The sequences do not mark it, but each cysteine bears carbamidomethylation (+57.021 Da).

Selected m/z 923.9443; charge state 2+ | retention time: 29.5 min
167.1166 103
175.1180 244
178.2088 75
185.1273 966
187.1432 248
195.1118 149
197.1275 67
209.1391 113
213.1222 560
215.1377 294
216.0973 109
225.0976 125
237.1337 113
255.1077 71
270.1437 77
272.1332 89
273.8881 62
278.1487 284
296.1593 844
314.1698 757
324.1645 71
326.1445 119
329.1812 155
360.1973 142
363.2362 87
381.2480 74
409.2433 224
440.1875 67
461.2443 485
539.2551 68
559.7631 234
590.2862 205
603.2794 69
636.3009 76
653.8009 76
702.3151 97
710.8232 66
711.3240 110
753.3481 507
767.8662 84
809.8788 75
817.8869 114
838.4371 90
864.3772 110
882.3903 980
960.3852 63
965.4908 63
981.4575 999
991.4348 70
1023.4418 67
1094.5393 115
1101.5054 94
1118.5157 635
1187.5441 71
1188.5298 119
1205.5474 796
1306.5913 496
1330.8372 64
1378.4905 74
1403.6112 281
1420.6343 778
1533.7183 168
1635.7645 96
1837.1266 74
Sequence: [+42.0106]-GITINTSHVEYETANR [85%]
Elemental formula: C78H123N23O29 | Share of listed intensity explained: 88% | Bonds covered: 13 of 15 | Organism: Flavobacterium johnsoniae | Observed mass: 1845.874 Da | Stretches of unproven order: G1-I2, A14-N15
Marked peaks:
y1: 175.1180
y3: 360.1973
y4: 461.2443
y5: 590.2862
y6: 753.3481
y7: 882.3903
y8: 981.4575
y9: 1118.5157
y9 2+: 559.7631
y10: 1205.5474
y10 2+: 603.2794
y11: 1306.5913
y11 2+: 653.8009
y12: 1420.6343
y12 2+: 710.8232
y13: 1533.7183
y14 2+: 817.8869
b2: 213.1222
b3: 314.1698
b9: 965.4908
b10: 1094.5393
y2-NH3: 272.1332
y7-H2O: 864.3772
y10-H2O: 1187.5441
y10-NH3: 1188.5298
y12-NH3: 1403.6112
y12-NH3 2+: 702.3151
b2-H2O: 195.1118
b3-H2O: 296.1593
b4-H2O: 409.2433
a2: 185.1273
int IT-CO: 187.1432
int IT-H2O: 197.1275
int HV-CO: 209.1391
int IT: 215.1377
int NT: 216.0973
int SH: 225.0976
int HV: 237.1337
int SHV: 324.1645
int TSH: 326.1445
int TIN: 329.1812
int NTSH: 440.1875
y12 2+ M+1: 711.3240

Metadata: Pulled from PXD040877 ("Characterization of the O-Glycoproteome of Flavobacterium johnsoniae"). The material is from Flavobacterium johnsoniae UW101. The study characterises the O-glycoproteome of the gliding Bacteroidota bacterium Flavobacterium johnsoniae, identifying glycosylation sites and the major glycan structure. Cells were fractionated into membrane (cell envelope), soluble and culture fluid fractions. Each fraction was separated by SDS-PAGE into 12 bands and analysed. Sample conditions: strain: UW101; material: soluble fraction; extract: SDS-PAGE gel bands, trypsin digest. Cleaved with trypsin. Data were collected on Orbitrap Fusion Lumos.